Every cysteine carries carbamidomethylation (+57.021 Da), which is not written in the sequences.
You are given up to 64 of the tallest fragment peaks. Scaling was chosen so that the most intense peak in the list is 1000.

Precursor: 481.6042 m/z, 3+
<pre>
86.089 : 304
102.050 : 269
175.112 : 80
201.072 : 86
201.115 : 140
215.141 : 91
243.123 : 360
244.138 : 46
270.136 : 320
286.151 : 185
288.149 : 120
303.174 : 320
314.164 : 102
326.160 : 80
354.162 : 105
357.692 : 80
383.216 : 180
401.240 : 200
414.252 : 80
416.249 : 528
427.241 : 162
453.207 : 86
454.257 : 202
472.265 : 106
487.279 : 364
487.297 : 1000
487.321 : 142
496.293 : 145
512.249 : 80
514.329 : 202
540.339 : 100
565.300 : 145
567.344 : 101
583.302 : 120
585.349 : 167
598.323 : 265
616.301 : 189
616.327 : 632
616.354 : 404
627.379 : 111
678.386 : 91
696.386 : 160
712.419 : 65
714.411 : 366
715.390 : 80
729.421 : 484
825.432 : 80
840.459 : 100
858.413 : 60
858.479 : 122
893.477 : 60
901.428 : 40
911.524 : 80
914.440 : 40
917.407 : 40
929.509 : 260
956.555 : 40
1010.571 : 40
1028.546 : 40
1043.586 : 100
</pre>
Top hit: ISSLLAELEAIQR [0.99]
Precursor mass error: -16.1 ppm | Explained intensity: 37% | Bonds covered: 6 of 12 | Protein match: Transcription termination factor 2 (TTF2, Q9UNY4) | Location: 993-1005 | Protein's organism: Homo sapiens | Measured neutral mass: 1441.791 Da | Order taken from the database: I1-L4, L8-E9, A10-I11, Q12-R13
Assignments: 286.151 (y2-NH3), 303.174 (y2), 401.240 (b4), 487.297 (y4), 514.329 (b5), 567.344 (b6-H2O), 585.349 (b6), 598.323 (y5-H2O), 696.386 (b7-H2O), 714.411 (b7), 729.421 (y6), 840.459 (y7-H2O), 858.479 (y7), 929.509 (y8)

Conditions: The material is from Homo sapiens. Sample conditions: strain: induced pluripotent stem cell line 606A1, passage 46; material: cell lysate. Protease used: trypsin. Run on TripleTOF 5600.